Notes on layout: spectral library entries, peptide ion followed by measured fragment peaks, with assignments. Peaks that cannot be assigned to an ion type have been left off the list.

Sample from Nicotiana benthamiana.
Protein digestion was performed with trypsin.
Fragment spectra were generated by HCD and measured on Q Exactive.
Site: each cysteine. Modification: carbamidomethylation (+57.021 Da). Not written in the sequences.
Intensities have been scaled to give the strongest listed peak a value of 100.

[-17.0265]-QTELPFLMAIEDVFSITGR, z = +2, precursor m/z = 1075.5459
1) 175.118 ... 11 (y1)
2) 232.140 ... 11 (y2)
3) 333.187 ... 40 (y3)
4) 342.130 ... 28 (b3)
5) 358.211 ... 54 (internal-LPF)
6) 427.219 ... 13 (a4)
7) 446.275 ... 9 (y4)
8) 455.212 ... 49 (b4)
9) 489.251 ... 14 (internal-PFLM)
10) 533.304 ... 32 (y5)
11) 552.262 ... 20 (b5)
12) 560.286 ... 28 (y10-NH3++)
13) 671.336 ... 11 (a6)
14) 680.373 ... 16 (y6)
15) 699.330 ... 49 (b6)
16) 779.437 ... 22 (y7)
17) 812.417 ... 30 (b7)
18) 848.427 ... 10 (y15++)
19) 894.466 ... 25 (y8)
20) 943.460 ... 19 (b8)
21) 1023.508 ... 70 (y9)
22) 1136.585 ... 56 (y10)
23) 1207.630 ... 100 (y11)
24) 1338.676 ... 94 (y12)
25) 1451.736 ... 53 (y13)
26) 1598.848 ... 12 (y14)
27) 1695.872 ... 50 (y15)
Probability: 99%

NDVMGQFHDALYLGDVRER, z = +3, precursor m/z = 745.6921
1) 175.119 ... 21 (y1)
2) 202.082 ... 15 (a2)
3) 230.077 ... 58 (b2)
4) 280.168 ... 18 (y4++)
5) 329.145 ... 48 (b3)
6) 559.333 ... 17 (y4)
7) 596.325 ... 13 (y10++)
8) 636.312 ... 12 (y16+++)
9) 653.841 ... 12 (y11++)
10) 669.336 ... 10 (y17+++)
11) 722.368 ... 24 (y12++)
12) 795.902 ... 27 (y13++)
13) 859.929 ... 10 (y14++)
14) 888.440 ... 100 (y15++)
15) 945.448 ... 11 (y16-NH3++)
16) 953.962 ... 75 (y16++)
17) 1003.502 ... 18 (y17++)
18) 1191.656 ... 10 (y10)
Probability: 99%

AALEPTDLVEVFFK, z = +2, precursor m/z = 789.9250
1) 256.165 ... 41 (b3)
2) 314.135 ... 12 (internal-PTD)
3) 427.218 ... 10 (internal-PTDL)
4) 441.248 ... 11 (y3)
5) 540.318 ... 9 (y4)
6) 597.822 ... 25 (y10++)
7) 655.330 ... 17 (internal-PTDLVE)
8) 669.361 ... 13 (y5)
9) 754.400 ... 14 (y13++)
10) 768.426 ... 15 (y6)
11) 996.532 ... 17 (y8)
12) 1097.575 ... 13 (y9)
13) 1194.636 ... 100 (y10)
Probability: 99%

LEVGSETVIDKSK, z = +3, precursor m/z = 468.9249
1) 215.139 ... 100 (a2)
2) 226.118 ... 11 (internal-VGS-H2O)
3) 234.144 ... 20 (y2)
4) 243.133 ... 66 (b2)
5) 244.129 ... 21 (internal-VGS)
6) 362.239 ... 30 (y3)
7) 477.266 ... 41 (y4)
8) 503.774 ... 17 (y9++)
9) 523.275 ... 10 (y10-H2O++)
10) 532.285 ... 28 (y10++)
11) 581.820 ... 24 (y11++)
12) 590.350 ... 79 (y5)
13) 637.333 ... 10 (y12-H2O++)
14) 689.419 ... 35 (y6)
15) 790.468 ... 52 (y7)
16) 919.513 ... 16 (y8)
17) 1045.555 ... 9 (y10-H2O)
18) 1063.561 ... 44 (y10)
Probability: 99%

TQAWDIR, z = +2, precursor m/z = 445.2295
1) 158.092 ... 4 (y1-NH3)
2) 159.091 ... 6 (immonium W)
3) 175.119 ... 22 (y1)
4) 200.103 ... 2 (internal-QA)
5) 202.118 ... 2 (a2)
6) 212.103 ... 6 (b2-H2O)
7) 213.087 ... 2 (b2-NH3)
8) 230.113 ... 33 (b2)
9) 258.123 ... 2 (internal-AW)
10) 271.175 ... 6 (y2-NH3)
11) 283.140 ... 2 (b3-H2O)
12) 286.644 ... 3 (y4-NH3++)
13) 288.202 ... 100 (y2)
14) 301.150 ... 7 (b3)
15) 302.113 ... 3 (internal-WD)
16) 373.150 ... 6 (internal-AWD)
17) 385.699 ... 6 (y6-H2O++)
18) 403.229 ... 13 (y3)
19) 572.282 ... 2 (y4-NH3)
20) 589.307 ... 20 (y4)
21) 660.345 ... 85 (y5)
22) 771.377 ... 14 (y6-NH3)
23) 788.402 ... 5 (y6)
Probability: 99%